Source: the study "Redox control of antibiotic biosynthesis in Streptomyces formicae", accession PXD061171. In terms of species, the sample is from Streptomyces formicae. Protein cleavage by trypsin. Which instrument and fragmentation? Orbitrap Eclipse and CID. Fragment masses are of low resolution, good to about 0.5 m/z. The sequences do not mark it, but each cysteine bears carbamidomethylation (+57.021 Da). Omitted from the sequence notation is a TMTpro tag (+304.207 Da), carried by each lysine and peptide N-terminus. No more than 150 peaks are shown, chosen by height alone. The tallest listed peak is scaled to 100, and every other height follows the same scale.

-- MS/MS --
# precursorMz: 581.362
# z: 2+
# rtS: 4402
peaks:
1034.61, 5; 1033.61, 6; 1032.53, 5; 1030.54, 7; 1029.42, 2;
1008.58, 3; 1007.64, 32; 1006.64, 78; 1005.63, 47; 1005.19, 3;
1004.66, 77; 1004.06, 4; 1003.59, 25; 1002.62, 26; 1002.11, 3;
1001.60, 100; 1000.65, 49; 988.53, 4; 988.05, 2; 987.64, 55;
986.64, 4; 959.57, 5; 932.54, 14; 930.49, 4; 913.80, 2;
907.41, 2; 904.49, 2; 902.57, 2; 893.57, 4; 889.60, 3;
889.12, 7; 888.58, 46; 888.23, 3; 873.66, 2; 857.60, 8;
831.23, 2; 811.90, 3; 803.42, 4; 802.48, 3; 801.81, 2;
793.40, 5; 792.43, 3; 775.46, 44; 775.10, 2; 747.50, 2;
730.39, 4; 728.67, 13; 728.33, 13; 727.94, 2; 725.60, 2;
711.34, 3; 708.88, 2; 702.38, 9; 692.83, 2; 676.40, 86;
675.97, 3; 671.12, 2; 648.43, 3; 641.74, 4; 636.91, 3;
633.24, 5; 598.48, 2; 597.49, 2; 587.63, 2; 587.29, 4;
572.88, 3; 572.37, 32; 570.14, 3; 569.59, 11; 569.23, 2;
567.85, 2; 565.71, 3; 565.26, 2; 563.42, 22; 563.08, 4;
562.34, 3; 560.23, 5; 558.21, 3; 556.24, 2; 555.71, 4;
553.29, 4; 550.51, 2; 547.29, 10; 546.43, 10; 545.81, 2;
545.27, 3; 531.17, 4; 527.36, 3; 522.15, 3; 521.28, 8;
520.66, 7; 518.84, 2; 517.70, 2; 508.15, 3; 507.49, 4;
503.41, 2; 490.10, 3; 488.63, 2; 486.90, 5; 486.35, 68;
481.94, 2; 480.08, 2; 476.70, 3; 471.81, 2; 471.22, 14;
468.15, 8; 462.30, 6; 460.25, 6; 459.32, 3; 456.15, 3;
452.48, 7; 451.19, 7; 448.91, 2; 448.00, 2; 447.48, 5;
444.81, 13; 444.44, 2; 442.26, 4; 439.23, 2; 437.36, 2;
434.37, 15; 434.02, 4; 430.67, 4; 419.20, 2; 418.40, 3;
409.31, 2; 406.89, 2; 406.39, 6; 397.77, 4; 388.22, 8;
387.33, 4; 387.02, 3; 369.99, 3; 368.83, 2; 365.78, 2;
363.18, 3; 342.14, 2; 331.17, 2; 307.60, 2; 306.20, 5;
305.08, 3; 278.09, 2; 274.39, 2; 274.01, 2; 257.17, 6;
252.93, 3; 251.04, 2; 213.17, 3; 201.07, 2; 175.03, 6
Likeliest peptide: ELEVLVR 0.98
Modified residues: only the fixed ones
Calculated monoisotopic mass: 1160.7090 Da
Share of listed intensity explained: 29%
Measured neutral mass: 1160.709 Da
Peak annotations: 257.17 (y2-NH3), 387.33 (y3), 434.37 (b1), 486.35 (y4), 547.29 (b2), 572.37 (p-H2O(2+)), 648.43 (a3), 676.40 (b3), 728.67 (y6), 775.46 (b4), 888.58 (b5), 987.64 (b6)